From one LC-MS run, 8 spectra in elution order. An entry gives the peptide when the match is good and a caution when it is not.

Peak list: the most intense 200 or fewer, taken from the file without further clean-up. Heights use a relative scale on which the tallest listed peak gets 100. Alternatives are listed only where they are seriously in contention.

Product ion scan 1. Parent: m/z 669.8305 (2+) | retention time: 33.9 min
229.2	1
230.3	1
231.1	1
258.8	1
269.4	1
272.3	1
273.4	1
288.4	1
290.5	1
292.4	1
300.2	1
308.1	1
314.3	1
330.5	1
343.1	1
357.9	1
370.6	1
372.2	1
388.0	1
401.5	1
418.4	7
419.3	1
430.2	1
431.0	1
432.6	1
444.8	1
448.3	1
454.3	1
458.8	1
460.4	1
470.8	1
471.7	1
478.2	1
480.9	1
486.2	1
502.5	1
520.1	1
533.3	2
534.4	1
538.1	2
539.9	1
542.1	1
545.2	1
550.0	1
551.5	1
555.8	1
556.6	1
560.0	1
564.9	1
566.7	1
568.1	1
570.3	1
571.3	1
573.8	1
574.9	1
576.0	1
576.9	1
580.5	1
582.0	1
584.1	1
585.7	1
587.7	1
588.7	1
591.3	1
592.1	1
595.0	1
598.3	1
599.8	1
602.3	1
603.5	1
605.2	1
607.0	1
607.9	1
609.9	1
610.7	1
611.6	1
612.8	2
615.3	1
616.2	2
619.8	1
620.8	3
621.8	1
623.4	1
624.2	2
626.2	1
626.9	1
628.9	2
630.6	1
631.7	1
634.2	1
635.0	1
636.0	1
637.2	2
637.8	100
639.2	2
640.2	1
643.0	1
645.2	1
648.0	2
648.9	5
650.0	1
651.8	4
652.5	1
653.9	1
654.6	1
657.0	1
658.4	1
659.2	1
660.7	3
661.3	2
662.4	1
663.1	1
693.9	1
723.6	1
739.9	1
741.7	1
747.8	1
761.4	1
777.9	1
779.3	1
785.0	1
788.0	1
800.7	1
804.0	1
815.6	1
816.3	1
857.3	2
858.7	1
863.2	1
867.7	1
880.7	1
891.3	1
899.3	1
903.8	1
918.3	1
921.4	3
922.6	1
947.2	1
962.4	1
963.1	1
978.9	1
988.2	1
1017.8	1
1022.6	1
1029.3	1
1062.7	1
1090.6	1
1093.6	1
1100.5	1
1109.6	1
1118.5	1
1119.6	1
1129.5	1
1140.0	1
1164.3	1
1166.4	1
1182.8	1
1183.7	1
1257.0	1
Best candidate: (+229.16)-M(+15.99)ASAAEDTAAR
Certainty: 90%
Peak assignments:
y4: 418.4
p-H2O++: 660.7
b7: 921.4
b7 13C: 922.6
y4 13C: 419.3

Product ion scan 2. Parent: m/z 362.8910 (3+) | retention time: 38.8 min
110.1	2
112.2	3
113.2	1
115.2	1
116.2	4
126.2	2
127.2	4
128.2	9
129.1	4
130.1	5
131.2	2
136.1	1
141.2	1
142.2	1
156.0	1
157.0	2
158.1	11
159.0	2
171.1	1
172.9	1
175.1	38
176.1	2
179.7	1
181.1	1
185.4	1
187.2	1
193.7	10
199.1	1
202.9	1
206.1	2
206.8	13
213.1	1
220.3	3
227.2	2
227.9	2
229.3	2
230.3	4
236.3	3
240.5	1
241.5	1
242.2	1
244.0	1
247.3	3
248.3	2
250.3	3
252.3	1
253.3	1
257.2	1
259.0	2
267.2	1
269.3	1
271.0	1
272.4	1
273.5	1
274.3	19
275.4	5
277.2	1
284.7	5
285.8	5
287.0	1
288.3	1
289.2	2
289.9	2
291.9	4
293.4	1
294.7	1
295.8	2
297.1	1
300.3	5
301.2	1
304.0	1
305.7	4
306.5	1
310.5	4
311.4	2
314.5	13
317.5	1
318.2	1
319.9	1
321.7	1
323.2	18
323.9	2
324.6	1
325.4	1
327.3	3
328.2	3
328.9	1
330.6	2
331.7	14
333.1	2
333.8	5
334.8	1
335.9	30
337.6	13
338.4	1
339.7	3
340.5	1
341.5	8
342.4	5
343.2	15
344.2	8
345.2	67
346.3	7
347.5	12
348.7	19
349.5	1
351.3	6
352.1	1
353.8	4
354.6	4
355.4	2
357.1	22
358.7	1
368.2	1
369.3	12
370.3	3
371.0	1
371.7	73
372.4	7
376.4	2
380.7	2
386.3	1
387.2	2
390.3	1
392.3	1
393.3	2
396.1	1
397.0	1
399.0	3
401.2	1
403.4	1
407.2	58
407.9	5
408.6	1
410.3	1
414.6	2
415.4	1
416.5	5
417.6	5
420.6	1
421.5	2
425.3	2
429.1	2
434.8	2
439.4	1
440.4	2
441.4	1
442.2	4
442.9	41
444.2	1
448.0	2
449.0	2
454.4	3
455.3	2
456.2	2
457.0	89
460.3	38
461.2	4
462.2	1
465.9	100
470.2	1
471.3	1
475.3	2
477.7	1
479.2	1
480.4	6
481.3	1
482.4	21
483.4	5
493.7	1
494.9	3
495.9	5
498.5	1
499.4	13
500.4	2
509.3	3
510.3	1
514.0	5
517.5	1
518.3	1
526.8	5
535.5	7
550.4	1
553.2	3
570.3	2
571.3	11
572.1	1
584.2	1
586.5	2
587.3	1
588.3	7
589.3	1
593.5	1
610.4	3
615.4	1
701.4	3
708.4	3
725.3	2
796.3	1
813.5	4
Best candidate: (+229.16)-RLQDAVR
Certainty: 99%
Peak assignments:
b6++: 457.0
b4++: 371.7
y3: 345.2
b5++: 407.2
y4: 460.3
y1: 175.1
p-H2O+++: 357.1
b2-NH3: 482.4
y2: 274.3
b2: 499.4
b3++: 314.5
y1-NH3: 158.1
y5-NH3: 571.3
b1++: 193.7
y5: 588.3
y6++: 351.3
b2-NH3 13C: 483.4
b5: 813.5
y4 13C: 461.2
y3-H2O: 327.3
y6: 701.4
b2 13C: 500.4
y5-NH3 13C: 572.1
y5 13C: 589.3

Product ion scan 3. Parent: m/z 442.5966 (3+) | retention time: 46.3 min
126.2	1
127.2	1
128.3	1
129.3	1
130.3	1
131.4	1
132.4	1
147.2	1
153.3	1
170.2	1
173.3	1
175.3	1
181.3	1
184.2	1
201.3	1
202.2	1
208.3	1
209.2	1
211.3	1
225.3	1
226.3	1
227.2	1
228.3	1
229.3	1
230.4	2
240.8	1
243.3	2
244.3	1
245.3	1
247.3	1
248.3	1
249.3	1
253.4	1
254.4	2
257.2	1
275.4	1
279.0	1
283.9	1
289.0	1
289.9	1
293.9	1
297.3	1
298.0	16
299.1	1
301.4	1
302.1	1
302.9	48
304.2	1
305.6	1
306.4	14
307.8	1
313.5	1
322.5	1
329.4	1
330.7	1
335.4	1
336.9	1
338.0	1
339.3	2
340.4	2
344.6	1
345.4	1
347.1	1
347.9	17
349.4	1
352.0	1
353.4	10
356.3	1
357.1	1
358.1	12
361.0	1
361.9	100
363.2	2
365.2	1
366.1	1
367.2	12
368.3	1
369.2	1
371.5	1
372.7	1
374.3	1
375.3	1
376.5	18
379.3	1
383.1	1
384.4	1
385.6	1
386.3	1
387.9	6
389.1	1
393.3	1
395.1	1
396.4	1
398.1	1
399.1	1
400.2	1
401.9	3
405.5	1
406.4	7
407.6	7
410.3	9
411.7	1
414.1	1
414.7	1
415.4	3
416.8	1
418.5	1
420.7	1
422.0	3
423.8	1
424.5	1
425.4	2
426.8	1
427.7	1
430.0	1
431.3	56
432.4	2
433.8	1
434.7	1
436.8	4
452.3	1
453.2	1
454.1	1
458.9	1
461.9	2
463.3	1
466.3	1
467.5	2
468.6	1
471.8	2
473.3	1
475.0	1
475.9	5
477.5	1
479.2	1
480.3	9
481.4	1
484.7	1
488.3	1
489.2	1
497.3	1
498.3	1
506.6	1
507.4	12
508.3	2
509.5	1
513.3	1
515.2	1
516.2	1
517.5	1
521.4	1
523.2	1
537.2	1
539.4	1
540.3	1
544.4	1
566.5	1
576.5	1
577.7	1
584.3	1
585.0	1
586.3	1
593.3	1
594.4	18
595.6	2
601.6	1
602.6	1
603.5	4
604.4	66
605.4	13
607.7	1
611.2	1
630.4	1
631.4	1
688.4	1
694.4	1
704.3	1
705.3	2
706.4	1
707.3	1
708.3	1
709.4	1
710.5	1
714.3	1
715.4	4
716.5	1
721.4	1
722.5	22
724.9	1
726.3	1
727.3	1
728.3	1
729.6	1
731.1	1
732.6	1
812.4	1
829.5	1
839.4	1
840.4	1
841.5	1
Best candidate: (+229.16)-HLNQPMK(+229.16)
Certainty: 99%
Peak assignments:
b4++: 361.9
y3: 604.4
y3++: 302.9
b4: 722.5
y1: 376.5
b3: 594.4
b3++: 298.0
y3 13C: 605.4
y2: 507.4
b1 or y4++: 367.2
b2 or y6++: 480.3
b5++: 410.3
b6++: 475.9
p-H2O+++: 436.8
y4-NH3: 715.4
y2++: 254.4
y2 13C: 508.3
y4-NH3 13C: 716.5

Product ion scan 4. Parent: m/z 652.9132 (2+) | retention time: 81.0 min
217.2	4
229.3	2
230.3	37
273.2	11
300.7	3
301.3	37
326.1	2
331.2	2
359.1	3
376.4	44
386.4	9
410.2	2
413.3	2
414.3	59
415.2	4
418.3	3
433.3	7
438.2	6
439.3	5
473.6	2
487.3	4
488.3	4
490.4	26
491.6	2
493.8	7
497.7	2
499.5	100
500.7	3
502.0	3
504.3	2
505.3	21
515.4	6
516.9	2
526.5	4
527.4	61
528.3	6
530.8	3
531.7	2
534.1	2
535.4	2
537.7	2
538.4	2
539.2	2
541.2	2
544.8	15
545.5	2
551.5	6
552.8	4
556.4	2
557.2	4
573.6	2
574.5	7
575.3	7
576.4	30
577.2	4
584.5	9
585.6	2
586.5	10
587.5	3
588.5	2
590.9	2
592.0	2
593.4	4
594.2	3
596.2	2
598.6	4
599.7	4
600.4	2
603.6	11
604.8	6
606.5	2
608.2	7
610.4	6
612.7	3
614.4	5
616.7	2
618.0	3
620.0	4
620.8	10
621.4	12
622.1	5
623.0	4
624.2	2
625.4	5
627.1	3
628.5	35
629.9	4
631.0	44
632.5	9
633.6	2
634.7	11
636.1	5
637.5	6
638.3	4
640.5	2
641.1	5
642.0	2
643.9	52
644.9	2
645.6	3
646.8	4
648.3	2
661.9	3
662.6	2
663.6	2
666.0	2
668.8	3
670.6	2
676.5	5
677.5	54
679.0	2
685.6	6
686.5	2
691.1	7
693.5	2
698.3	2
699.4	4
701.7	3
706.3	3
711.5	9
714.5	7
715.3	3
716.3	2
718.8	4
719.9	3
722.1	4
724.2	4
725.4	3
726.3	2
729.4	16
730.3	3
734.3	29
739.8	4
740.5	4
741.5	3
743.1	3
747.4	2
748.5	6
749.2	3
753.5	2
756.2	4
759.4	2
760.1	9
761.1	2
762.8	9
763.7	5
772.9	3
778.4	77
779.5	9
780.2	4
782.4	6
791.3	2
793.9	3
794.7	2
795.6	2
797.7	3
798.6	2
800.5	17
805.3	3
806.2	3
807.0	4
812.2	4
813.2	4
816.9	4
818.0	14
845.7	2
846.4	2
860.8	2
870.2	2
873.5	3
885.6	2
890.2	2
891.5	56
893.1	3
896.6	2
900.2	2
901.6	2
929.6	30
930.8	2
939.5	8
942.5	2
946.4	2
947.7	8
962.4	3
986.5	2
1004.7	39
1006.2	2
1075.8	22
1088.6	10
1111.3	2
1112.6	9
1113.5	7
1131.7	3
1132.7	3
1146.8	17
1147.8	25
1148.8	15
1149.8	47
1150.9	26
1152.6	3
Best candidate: (+229.16)-ALLTTAEK(+229.16)
Certainty: 99%
Peak assignments:
a3: 499.5
y5: 778.4
b3: 527.4
b2: 414.3
y6: 891.5
y4: 677.5
p-H2O++: 643.9
y1: 376.4
y7: 1004.7
b1: 301.3
b4: 628.5
y3: 576.4
b7: 929.6
y2: 505.3
b6: 800.5
b5: 729.4
a1: 273.2
y5 13C: 779.5
b5-H2O: 711.5
a2: 386.4
b4-H2O: 610.4
b3 13C: 528.3
y2-NH3: 488.3
y2-H2O: 487.3
b2 13C: 415.2
y3 13C: 577.2
b5 13C: 730.3
y6-H2O: 873.5

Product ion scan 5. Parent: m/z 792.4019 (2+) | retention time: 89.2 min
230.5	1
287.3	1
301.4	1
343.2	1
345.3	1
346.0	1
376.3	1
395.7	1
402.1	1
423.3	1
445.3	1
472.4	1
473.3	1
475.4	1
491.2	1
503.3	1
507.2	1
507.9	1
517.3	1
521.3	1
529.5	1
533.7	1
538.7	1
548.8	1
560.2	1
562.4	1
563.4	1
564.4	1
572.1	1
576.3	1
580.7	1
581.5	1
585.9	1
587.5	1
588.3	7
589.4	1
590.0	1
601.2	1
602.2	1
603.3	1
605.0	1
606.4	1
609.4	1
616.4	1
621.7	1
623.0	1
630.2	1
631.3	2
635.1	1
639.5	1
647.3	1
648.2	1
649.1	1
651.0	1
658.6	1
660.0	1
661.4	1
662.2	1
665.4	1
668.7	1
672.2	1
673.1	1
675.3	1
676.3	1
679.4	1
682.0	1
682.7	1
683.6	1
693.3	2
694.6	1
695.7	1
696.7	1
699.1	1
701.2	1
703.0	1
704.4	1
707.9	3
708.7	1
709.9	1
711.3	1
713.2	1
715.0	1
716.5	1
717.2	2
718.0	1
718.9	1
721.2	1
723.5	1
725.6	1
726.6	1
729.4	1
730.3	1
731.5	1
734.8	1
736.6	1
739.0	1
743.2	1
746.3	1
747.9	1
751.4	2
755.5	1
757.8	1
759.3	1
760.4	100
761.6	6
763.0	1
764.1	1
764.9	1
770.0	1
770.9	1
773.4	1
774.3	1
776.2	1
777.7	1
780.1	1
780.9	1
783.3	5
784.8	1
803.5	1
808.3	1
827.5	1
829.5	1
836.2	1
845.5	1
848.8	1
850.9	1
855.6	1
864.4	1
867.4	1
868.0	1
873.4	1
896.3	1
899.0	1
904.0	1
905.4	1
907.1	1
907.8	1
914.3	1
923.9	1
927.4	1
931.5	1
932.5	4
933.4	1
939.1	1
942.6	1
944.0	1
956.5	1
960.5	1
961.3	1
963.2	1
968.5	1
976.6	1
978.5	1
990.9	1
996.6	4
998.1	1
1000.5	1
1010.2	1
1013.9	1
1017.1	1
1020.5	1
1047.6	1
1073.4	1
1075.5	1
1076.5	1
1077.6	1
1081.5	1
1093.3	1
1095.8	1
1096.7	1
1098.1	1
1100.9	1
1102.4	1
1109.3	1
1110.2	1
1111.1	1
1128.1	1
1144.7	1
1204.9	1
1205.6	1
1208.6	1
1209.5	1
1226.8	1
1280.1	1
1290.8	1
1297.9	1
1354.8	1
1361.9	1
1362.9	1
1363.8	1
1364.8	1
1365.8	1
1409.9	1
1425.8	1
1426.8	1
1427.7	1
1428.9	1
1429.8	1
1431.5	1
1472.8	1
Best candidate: (+229.16)-GWDEGVM(+15.99)GMK(+229.16)
Certainty: 80%
Alternatives: (+229.16)-GWDEGVMGM(+15.99)K(+229.16), probability 10%
Peak assignments for the leading candidate:
b3: 588.3
p-H2O++: 783.3
y7: 996.6
b4: 717.2
b3 13C: 589.4

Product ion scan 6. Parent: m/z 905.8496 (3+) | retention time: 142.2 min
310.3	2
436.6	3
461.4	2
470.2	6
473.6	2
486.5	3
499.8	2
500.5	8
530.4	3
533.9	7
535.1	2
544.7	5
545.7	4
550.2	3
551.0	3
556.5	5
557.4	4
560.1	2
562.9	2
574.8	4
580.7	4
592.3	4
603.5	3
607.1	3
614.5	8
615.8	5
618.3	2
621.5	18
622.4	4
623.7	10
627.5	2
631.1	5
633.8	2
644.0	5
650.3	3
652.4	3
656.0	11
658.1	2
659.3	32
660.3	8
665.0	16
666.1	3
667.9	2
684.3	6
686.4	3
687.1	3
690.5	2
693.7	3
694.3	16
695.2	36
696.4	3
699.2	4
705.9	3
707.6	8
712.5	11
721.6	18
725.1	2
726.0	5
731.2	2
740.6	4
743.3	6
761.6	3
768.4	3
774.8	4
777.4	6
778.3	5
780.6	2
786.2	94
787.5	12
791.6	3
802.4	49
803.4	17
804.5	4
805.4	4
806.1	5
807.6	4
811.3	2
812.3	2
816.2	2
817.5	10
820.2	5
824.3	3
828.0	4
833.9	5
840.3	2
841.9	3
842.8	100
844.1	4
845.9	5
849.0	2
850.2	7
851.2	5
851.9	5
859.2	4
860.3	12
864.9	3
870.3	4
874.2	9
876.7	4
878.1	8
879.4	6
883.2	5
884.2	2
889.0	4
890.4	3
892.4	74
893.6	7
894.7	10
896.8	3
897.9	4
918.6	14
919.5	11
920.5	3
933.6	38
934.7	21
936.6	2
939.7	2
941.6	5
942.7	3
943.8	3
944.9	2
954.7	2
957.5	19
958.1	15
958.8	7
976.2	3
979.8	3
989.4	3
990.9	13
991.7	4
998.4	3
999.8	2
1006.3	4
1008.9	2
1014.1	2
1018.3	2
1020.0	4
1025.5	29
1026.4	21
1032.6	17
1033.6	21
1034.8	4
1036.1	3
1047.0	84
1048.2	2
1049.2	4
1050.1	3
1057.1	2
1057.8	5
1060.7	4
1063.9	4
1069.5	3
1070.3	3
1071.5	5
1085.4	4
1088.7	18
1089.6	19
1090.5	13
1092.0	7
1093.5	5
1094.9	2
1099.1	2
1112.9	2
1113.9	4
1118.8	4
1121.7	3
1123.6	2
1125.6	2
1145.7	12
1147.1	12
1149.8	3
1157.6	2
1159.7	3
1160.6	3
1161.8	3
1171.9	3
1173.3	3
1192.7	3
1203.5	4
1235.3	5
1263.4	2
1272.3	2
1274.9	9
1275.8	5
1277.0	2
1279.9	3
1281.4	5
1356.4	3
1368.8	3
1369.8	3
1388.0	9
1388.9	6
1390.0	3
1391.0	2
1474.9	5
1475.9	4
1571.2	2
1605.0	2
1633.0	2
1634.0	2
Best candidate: (+229.16)-GK(+229.16)LNQLESLELVMPIMQTGR
Certainty: 99%
Peak assignments:
b11++: 842.8
b10++: 786.2
b12++: 892.4
y7: 802.4
y8: 933.6
y8 13C: 934.7
b13++: 957.5
b7++: 621.5
b9++: 721.6
y7 13C: 803.4
y9: 1032.6
y12++: 694.3
b8++: 665.0
y10: 1145.7
y12: 1388.0
y11: 1274.9
b5++: 500.5
y12 13C: 1388.9
y11 13C: 1275.8
y13: 1474.9
y13 13C: 1475.9
y5: 592.3
y4: 461.4
b5: 999.8

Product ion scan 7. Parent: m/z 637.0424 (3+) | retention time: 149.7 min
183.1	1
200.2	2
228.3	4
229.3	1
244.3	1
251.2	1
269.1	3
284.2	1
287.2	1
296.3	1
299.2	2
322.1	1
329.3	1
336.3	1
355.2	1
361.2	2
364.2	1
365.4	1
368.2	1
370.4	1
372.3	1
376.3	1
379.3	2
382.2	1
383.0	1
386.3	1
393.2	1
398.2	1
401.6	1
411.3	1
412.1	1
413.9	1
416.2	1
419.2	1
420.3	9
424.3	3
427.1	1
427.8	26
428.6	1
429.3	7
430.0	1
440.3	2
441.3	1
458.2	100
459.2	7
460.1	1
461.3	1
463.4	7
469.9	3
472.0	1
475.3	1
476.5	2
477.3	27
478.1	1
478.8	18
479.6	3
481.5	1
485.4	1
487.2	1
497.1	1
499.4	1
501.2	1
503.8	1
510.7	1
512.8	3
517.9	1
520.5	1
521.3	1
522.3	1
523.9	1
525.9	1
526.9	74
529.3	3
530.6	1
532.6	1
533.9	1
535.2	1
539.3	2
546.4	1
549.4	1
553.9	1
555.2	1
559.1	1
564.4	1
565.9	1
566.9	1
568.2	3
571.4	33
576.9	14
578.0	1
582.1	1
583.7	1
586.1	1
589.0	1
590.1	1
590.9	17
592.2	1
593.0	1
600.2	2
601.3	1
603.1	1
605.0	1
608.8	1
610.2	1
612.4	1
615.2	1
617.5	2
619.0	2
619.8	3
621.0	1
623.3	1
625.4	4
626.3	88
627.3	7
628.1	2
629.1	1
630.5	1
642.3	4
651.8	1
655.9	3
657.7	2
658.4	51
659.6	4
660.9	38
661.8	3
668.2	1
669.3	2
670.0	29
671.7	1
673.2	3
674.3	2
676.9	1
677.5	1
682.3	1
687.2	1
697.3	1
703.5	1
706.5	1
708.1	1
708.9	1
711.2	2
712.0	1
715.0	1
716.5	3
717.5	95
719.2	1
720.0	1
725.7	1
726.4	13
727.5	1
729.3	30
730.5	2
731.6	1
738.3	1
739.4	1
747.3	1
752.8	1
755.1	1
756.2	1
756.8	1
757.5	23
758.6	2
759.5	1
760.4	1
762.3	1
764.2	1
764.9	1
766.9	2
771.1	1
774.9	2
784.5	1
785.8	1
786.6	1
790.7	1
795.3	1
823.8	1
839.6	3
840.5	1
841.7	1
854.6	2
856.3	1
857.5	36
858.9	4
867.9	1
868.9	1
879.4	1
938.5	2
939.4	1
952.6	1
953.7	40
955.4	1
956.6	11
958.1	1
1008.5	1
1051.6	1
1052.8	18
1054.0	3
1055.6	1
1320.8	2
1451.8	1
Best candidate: (+229.16)-VSIIDPVVQASLPWR
Certainty: 99%
Peak assignments:
y3: 458.2
b12-H2O++: 717.5
b10++: 626.3
b8++: 526.9
y5: 658.4
b7: 953.7
b11-H2O++: 660.9
y7: 857.5
y4: 571.4
y6: 729.3
b11++: 670.0
b7++: 477.3
b6++: 427.8
b5: 757.5
b8: 1052.8
y8++: 478.8
b9++: 590.9
y10++: 576.9
b12++: 726.4
y8: 956.6
y7-H2O++: 420.3
y3 13C: 459.2
y7++: 429.3
b4: 642.3
y7-H2O: 839.6
b3: 529.3
y8-H2O++: 469.9
y6 13C: 730.5
b5 13C: 758.6
y3-H2O: 440.3
y7-H2O 13C: 840.5

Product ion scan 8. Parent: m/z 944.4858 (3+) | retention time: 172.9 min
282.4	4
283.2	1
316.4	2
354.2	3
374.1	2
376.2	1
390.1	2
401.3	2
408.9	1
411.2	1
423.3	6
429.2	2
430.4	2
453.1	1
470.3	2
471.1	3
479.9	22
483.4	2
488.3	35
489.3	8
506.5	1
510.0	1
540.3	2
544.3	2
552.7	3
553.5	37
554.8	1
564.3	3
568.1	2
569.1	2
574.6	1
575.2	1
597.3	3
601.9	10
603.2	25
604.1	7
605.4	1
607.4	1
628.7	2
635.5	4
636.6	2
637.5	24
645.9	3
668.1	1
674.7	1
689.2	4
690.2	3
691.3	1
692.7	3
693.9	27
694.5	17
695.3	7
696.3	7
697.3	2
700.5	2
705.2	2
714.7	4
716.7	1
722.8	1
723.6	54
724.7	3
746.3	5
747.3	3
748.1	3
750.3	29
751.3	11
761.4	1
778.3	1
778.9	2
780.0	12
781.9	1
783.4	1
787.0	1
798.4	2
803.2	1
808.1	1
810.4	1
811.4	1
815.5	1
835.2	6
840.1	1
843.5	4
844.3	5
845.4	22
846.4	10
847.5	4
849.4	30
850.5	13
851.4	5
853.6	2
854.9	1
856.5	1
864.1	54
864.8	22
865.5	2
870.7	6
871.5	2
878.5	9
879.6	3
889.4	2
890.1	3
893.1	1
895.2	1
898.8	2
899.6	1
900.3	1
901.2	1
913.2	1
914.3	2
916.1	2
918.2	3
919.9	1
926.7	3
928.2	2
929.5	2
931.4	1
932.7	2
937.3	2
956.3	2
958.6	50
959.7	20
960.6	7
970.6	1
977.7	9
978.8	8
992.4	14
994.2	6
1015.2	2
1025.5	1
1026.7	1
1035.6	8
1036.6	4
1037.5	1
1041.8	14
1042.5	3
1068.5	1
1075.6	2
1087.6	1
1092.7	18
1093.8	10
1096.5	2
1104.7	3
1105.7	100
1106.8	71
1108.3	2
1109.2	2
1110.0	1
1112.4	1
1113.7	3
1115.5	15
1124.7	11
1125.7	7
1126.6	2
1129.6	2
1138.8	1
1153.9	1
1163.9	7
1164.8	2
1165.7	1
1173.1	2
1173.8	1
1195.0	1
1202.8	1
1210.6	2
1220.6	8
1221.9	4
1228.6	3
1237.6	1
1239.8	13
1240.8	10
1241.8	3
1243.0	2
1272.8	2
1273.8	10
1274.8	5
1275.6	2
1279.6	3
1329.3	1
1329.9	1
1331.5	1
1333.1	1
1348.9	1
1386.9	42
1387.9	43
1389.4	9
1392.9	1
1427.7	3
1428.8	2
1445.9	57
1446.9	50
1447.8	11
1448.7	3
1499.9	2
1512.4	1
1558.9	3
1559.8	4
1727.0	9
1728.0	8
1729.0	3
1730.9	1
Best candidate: (+229.16)-C(+57.02)IADGVLFPALPQGAGWVFDPESR
Certainty: 99%
Peak assignments:
b8: 1105.7
b8 13C: 1106.8
y13: 1445.9
y13++: 723.6
y16++: 864.1
y13 13C: 1446.9
b7: 958.6
b11 13C: 1387.9
b11: 1386.9
b8++: 553.5
y4: 488.3
y7: 849.4
y6: 750.3
b11++: 693.9
y5: 603.2
b10++: 637.5
b7++: 479.9
b6: 845.4
b7 13C: 959.7
y9: 1092.7
b19++: 1115.5
b17++: 992.4
b18++: 1041.8
y7 13C: 850.5
y14++: 780.0
y6 13C: 751.3
b6 13C: 846.4
y9 13C: 1093.8
b10: 1273.8
b9++ or y11-H2O++: 601.9
y16: 1727.0
y11: 1220.6
y16 13C: 1728.0
y4 13C: 489.3
y8: 1035.6
y5 13C: 604.1
y18++: 994.2
b15++: 870.7
b5: 746.3
b10 13C: 1274.8
y8 13C: 1036.6
y14: 1558.9
y4-H2O: 470.3
b1: 390.1

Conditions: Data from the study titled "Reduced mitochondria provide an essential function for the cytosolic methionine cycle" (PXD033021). Material from Paratrimastix pyriformis was analysed. Recorded for this sample: material: cells; tmt channels: differential centrifugation subcellular fractions (LOPIT). The protease used was trypsin. The mass spectrometer used was Orbitrap Fusion, with CID as the fragmentation method. Expect fragment mass errors of up to 0.5 m/z.